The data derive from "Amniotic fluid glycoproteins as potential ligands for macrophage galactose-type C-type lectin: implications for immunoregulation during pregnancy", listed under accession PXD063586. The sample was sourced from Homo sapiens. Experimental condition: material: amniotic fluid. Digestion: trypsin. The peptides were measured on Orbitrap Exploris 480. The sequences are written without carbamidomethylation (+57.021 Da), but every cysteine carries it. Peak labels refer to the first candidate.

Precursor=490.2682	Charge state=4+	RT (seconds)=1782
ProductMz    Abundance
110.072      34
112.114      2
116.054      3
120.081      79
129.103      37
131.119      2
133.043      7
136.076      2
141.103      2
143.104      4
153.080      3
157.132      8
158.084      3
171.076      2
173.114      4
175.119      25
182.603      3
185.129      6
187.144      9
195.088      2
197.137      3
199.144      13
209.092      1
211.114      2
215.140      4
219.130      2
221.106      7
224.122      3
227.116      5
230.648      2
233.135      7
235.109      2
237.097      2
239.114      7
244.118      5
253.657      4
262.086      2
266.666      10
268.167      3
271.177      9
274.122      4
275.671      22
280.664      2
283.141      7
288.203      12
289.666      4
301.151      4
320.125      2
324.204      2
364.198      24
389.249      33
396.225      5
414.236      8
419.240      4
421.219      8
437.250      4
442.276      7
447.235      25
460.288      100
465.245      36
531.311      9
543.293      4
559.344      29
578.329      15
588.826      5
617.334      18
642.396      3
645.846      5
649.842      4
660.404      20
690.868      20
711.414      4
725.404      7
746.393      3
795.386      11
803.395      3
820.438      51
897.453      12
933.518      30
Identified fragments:
mz,ion
175.119,y1 +R
288.203,y2 +L
389.249,y3 +T
460.288,y4 +A
230.648,y4 2+
660.404,y6 +TV
820.438,y7 +C
933.518,y8 +L
531.311,y9 2+ +K
588.826,y10 2+ +D
617.334,y11 2+ +G
690.868,y12 2+ +F
364.198,b3 +(+26)-SLH
182.603,b3 2+
465.245,b4 +T
578.329,b5 +L
289.666,b5 2+
725.404,b6 +F
897.453,b8 +GD
271.177,y2-NH3
442.276,y4-H2O
642.396,y6-H2O
447.235,b4-H2O
224.122,b4-H2O 2+
280.664,b5-H2O 2+
199.144,a2
437.250,a4
187.144,int. TL-CO
215.140,int. TL
239.114,int. HT
262.086,int. CT
274.122,int. LC
301.151,int. GDK
320.125,int. FGD
414.236,int. GDKL
110.072,Imm-H
120.081,Imm-F
133.043,Imm-C(cam)
Sequence: (+26)-SLHTLFGDKLCTVATLR
Estimated probability: 85%
Calculated monoisotopic mass: 1957.0455 Da; Mass error: -0.9 ppm; Bonds covered: 13 of 16; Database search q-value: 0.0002; Precursor neutral mass: 1957.044 Da